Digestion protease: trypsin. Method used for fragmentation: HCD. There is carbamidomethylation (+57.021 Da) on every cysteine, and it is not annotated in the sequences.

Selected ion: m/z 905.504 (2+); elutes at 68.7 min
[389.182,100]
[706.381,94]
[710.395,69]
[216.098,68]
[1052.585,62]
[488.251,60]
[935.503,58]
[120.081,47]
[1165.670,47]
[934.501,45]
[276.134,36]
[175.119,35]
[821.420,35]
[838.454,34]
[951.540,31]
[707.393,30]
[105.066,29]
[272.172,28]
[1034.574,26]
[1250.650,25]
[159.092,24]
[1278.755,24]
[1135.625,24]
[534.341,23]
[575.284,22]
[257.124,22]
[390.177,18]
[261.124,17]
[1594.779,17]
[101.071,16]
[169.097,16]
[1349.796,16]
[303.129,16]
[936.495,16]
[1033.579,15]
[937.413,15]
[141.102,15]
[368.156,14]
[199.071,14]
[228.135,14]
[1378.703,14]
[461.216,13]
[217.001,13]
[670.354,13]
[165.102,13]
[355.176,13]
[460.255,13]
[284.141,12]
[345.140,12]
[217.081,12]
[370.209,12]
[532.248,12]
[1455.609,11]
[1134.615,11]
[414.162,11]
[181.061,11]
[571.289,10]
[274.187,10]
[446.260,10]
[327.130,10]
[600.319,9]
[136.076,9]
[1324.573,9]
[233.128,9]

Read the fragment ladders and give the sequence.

The precursor's neutral mass is 1808.993 Da, given m/z 905.504 and charge 2+.

Reading from the C-terminal end, the y series starts at water plus a proton (19.018):
y1 175.119: +156.101 = R
y2 272.172: +97.053 = P
y? 710.395: +438.223 = an unread stretch
y? 838.454: +128.059 = Q
y? 951.540: +113.086 = L/I
y? 1052.585: +101.045 = T
y? 1165.670: +113.085 = L/I
y? 1278.755: +113.085 = L/I
y? 1349.796: +71.041 = A
Subtract the last y ion from the whole peptide (MH+): 460.20 = an unread stretch

b series, N-terminal residue first, counted from a proton (1.007):
b2 276.134: +275.127 = a gap that could be F + Q, or K + M(+15.99)
b3 390.177: +114.043 = N
b4 461.216: +71.039 = A
b5 532.248: +71.032 = A

From these steps alone: [275.127 Da]NAALLTLQ[438.223 Da]PR. Mass does not tell L from I, so L stands for either.

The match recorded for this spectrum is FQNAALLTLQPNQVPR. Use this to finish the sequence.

FQ accounts for the 275.127 gap (calc. 275.127).
PNQV accounts for the 438.223 gap (calc. 438.223).
Peptide mass: 1808.990 Da (calculated).

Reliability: confident
Explained peaks: 101.071 [immonium Q], 120.081 [immonium F], 175.119 [y1], 257.124 [NAA internal], 272.172 [y2], 276.134 [b2], 370.209 [NAAL internal], 390.177 [b3], 461.216 [b4], 532.248 [b5], 710.395 [y6], 821.420 [y7-NH3], 838.454 [y7], 951.540 [y8], 1034.574 [y9-H2O], 1052.585 [y9], 1165.670 [y10], 1278.755 [y11], 1349.796 [y12]